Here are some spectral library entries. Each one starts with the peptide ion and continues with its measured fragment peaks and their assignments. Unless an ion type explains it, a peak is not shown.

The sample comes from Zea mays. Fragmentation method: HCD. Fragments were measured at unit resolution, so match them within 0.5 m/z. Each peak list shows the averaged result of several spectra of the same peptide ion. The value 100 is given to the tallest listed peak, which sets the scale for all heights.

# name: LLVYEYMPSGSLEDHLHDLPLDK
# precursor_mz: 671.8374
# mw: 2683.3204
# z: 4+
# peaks
887.24,100 <y16^2>
472.37,47 <y4>
838.72,46 <y15^2>
136.00,38 <Y immonium>
199.25,36 <a2>
591.83,33 <y16^3>
227.24,30 <b2>
585.53,29 <y5>
293.16,27 <y5^2>
795.14,25 <y14^2>
878.21,23 <y16-H2O^2>
326.24,17 <b3>
837.59,16 <y7>
262.18,16 <y2>
991.54,13 <b8-H2O>
952.77,12 <y17^2>
700.46,12 <y6>
618.46,11 <b5>
781.50,11 <b6>
473.41,11 <y4 M+1>
147.19,10 <y1>
829.59,10 <y15-H2O^2>
505.37,9 <b8^2 or y13-H2O^3>
1087.72,9 <y9>
668.43,8 <b12-H2O^2>
766.58,8 <y13^2>
950.58,8 <y8>
544.54,8 <y9^2>
586.48,7 <y5 M+1>
682.42,7 <y6-H2O>
Match confidence: 99%

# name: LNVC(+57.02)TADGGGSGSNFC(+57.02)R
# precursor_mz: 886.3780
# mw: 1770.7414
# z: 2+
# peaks
998.49,100 <y10>
228.15,93 <b2>
1113.48,71 <y11>
1285.63,56 <y13>
1184.56,53 <y12>
1445.64,36 <y14>
999.47,36 <y10 M+1>
941.48,31 <y9>
1286.63,27 <y13 M+1>
1446.64,26 <y14 M+1>
327.19,22 <b3>
1185.57,21 <y12 M+1>
1114.50,21 <y11 M+1>
740.50,18 <y6>
827.39,16 <y7>
175.12,14 <y1>
683.40,12 <y5>
596.36,12 <y4>
211.08,11 <b2-NH3>
210.15,10 <b2-H2O>
1428.68,9 <y14-NH3>
560.30,8 <a5>
482.32,8 <y3>
772.88,8 <y15^2>
942.49,7 <y9 M+1>
1096.53,7 <y11-NH3>
1544.68,7 <y15>
335.25,7 <y2>
1095.61,6 <y11-H2O>
981.49,6 <y10-NH3>
1166.54,6 <y12-H2O>
200.27,6 <a2>
Match confidence: 99%

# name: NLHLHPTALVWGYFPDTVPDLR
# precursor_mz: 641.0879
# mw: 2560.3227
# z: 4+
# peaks
670.68,100 <b12^2>
288.29,79 <y2>
912.61,75 <y8>
136.02,48 <Y immonium>
500.39,40 <y4>
700.50,34 <y6>
499.52,33 <b9^2>
913.59,33 <y8 M+1>
1096.73,27 <b10>
815.54,22 <y7>
549.09,21 <b10^2>
159.13,21 <W immonium>
443.01,18 <b8^2>
1097.73,16 <b10 M+1>
615.43,15 <b5>
997.67,15 <b9>
456.76,15 <y8^2>
1339.82,12 <b12>
501.34,11 <y4 M+1>
701.47,10 <y6 M+1>
816.55,9 <y7 M+1>
365.30,9 <b3>
175.20,9 <y1>
752.19,9 <b13^2>
599.47,9 <y5>
1340.80,9 <b12 M+1>
478.38,8 <b4>
483.39,8 <y4-NH3>
998.66,7 <b9 M+1>
407.33,7 <b7^2>
385.32,6 <y3-H2O>
587.44,6 <a5>
884.59,6 <b8>
894.57,6 <y8-H2O>
616.44,5 <b5 M+1>
270.22,5 <y2-H2O>
Match confidence: 99%

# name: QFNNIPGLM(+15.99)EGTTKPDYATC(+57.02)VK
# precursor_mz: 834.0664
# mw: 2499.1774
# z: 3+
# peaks
942.72,100 <y17^2>
953.53,34 <y8>
600.37,20 <b5-NH3 or b11-H2O^2>
487.27,17 <b4-NH3>
828.48,16 <parent-H2O^3>
599.43,15 <b5-H2O>
954.54,13 <y8 M+1>
933.69,13 <y17-H2O^2>
229.21,12 <y2-NH3>
741.51,11 <y6>
248.20,10 <a2>
486.34,10 <b4-H2O>
373.20,9 <b3-NH3>
894.15,8 <y16^2>
259.12,8 <b2-NH3>
1081.65,7 <y9>
1340.73,7 <y12>
504.33,6 <b4>
406.32,6 <y3>
507.35,6 <y4>
372.27,5 <b3-H2O>
276.21,5 <b2>
258.22,5 <b2-H2O>
1182.62,5 <y10>
999.15,5 <y18^2>
1341.71,4 <y12 M+1>
671.12,4 <y12^2>
147.19,4 <y1>
1082.60,4 <y9 M+1>
742.51,4 <y6 M+1>
246.27,4 <y2>
Match confidence: 99%